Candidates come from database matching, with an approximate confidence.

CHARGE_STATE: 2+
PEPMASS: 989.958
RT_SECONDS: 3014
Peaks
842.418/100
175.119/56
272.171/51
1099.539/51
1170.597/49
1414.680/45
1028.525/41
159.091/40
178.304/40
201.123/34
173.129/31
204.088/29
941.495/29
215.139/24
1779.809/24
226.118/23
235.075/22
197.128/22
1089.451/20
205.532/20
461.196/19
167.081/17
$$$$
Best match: TVMSM[Oxidation]DQAASVPYFYPR
How sure: 75%
Other possibilities: TVM[Oxidation]SMDQAASVPYFYPR, probability 25%
Labelled peaks (top candidate): 173.129 -> a2; 175.119 -> y1; 197.128 -> int VP; 201.123 -> b2; 235.075 -> int SM[Oxidation]; 272.171 -> y2; 842.418 -> y6; 941.495 -> y7; 1028.525 -> y8; 1099.539 -> y9; 1170.597 -> y10

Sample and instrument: Recorded for this sample: organism: Dichocoenia stokesii; material: coral nubbin (tissue with skeleton). Protein digestion was performed with trypsin. For these measurements the instrument was Orbitrap Fusion Lumos.